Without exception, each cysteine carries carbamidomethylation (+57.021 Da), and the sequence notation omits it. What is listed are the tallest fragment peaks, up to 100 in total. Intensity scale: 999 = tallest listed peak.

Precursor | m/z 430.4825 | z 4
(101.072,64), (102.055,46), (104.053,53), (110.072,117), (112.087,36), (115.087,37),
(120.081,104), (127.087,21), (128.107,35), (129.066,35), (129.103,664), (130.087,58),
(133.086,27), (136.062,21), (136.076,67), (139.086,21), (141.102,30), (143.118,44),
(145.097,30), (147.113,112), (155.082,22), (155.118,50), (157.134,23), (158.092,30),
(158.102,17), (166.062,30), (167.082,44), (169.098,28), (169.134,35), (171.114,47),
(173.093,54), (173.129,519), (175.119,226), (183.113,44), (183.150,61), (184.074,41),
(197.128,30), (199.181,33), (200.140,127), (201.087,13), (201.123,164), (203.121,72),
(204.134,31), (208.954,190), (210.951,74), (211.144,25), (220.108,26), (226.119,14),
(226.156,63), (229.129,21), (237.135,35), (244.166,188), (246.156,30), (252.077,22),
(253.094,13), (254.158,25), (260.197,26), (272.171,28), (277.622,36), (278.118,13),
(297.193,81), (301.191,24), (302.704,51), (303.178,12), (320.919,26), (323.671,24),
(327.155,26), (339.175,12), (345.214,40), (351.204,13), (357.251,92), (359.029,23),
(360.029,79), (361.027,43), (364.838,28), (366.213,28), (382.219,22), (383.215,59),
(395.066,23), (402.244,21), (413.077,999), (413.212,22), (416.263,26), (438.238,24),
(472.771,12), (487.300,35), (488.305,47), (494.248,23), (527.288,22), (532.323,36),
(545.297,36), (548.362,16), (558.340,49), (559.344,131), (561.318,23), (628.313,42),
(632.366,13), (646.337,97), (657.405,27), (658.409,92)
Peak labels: E immonium at 102.055, y1-H2O+ at 129.103, y1-NH3+ at 130.087, y1+ at 147.113, a2+ at 173.129, b2-H2O+ at 183.113, b2+ at 201.123, y2-H2O+ at 226.156, y2+ at 244.166, internal AKP at 297.193, y6++ at 323.671, y3+ at 345.214, b10-H3PO4++ at 488.305, y5-H2O+ at 527.288, y5+ at 545.297, y6+ at 646.337
Likeliest peptide: TVAKPAKS[Phospho]PITAETPK
ID confidence: 90%
Not ruled out: nothing close
PTMs: phosphorylation on S8; Precursor mass error: -0.4 ppm; Share of listed intensity explained: 33%; Protein: Mucin-7 (NCU02952, Q7SHF2); Location: 212-227; Measured neutral mass: 1717.901 Da

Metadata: Sample source (organism): Neurospora crassa. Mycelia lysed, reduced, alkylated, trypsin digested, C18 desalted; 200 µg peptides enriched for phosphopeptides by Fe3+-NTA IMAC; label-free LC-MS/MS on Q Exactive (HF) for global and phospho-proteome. Sample details: strain: FGSC 2489; genotype: wild type; medium: Vogel's salts, pre-grown on 2% sucrose; treatment: glucomannodextrins; dose: 2 mM; time: 2 minute; extract: IMAC phosphopeptide enrichment. The protease used was trypsin.